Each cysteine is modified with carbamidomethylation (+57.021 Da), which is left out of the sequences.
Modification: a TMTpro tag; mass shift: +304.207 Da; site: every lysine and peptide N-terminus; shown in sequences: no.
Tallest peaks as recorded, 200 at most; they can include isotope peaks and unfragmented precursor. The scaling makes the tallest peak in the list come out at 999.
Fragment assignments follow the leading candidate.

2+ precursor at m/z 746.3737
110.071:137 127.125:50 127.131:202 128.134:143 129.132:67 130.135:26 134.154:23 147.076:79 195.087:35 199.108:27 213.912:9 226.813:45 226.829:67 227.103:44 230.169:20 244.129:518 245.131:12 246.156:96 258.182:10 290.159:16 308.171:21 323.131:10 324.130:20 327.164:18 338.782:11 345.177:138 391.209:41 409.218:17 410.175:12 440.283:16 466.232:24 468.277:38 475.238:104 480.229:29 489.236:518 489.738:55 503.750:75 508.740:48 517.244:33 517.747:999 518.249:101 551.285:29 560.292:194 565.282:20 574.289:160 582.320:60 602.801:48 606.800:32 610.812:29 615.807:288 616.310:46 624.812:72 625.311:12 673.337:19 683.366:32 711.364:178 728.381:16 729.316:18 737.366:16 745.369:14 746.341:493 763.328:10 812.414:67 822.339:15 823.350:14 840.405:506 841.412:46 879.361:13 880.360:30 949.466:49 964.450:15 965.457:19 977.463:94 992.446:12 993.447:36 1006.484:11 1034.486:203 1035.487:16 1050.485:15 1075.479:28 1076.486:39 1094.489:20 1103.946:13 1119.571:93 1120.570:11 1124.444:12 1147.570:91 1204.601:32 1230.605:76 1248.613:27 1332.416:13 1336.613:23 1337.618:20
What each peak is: 147.076 y1 +Q, 244.129 y2 +P, 345.177 y3 +T, 468.277 b1 +Y, 582.320 b2 +N, 711.364 b3 +E, 840.405 b4 +E, 977.463 b5 +H, 489.236 b5²⁺, 1034.486 b6 +G, 517.747 b6²⁺, 1147.570 b7 +I, 574.289 b7²⁺, 1248.613 b8 +T, 624.812 b8²⁺, 673.337 b9²⁺ +P, 227.103 y2-NH3, 327.164 y3-H2O, 480.229 b5-H2O²⁺, 508.740 b6-H2O²⁺, 565.282 b7-H2O²⁺, 1230.605 b8-H2O, 615.807 b8-H2O²⁺, 440.283 a1, 683.366 a3, 812.414 a4, 949.466 a5, 1119.571 a7, 737.366 precursor-H2O²⁺, 195.087 int. HG, 199.108 int. TP, 308.171 int. HGI, 324.130 int. EHG, 409.218 int. HGIT, 110.071 imm H, 127.125 tag reporter, 127.131 tag reporter, 128.134 tag reporter, 129.132 tag reporter, 130.135 tag reporter, 134.154 tag reporter, 245.131 y2+i, 489.738 b5²⁺+i, 518.249 b6²⁺+i, 616.310 b8-H2O²⁺+i, 625.311 b8²⁺+i, 841.412 b4+i, 1035.487 b6+i, 1120.570 a7+i
ID: YNEEHGITPQ
Confidence in the match: confident, 99%
Mods: only the fixed ones
Calculated mass: 1490.7326 Da
Error: +0.2 ppm
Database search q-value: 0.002
Measured neutral mass: 1490.733 Da
Peptide ends: one end was not made by the enzyme

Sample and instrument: Digest: trypsin. MS instrument: Orbitrap Fusion Lumos.